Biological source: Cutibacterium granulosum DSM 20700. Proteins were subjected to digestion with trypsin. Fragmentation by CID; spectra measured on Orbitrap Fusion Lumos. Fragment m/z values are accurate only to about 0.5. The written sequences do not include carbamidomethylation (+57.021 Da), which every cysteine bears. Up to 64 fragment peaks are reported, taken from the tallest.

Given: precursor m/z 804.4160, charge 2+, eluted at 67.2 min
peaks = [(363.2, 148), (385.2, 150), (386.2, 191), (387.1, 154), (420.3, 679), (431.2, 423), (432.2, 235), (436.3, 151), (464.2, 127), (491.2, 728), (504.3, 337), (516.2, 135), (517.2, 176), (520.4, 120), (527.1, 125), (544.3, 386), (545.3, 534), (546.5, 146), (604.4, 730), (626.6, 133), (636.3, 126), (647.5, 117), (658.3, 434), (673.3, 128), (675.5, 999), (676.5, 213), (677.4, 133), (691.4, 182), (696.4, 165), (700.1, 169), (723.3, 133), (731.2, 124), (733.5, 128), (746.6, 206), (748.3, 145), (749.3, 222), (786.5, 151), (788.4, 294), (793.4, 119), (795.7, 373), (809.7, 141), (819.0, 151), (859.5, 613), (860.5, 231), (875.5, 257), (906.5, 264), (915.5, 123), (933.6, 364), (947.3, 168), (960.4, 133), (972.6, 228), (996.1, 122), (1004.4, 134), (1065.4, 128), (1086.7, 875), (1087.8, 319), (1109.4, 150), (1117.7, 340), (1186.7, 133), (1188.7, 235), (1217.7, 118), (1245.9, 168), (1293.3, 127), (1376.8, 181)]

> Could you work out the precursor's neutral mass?
1606.817 Da = 2 × (m/z − 1.00728).

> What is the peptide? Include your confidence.
SSM(+15.99)TVNLALALAGMGR
Chance of being right: 99%
Alternative assignments: none

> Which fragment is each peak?
  675.5 y7
  1086.7 y11
  604.4 y6
  491.2 y5
  420.3 y4
  859.5 y9
  544.3 y11(2+)
  795.7 parent-H2O(2+)
  933.6 b9
  1117.7 b11
  504.3 b5-H2O
  1087.8 y11 isotope
  788.4 y8
  1188.7 b12
  860.5 y9 isotope
  972.6 y10
  749.3 b7
  676.5 y7 isotope
  1376.8 b14
  363.2 y3
  1004.4 b10
  636.3 b6
  915.5 b9-H2O

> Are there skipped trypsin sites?
Zero missed sites.

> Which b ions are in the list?
b6, b7, b9, b10, b11, b12 and b14.

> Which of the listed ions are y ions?
y3, y4, y5, y6, y7, y8, y9, y10 and y11.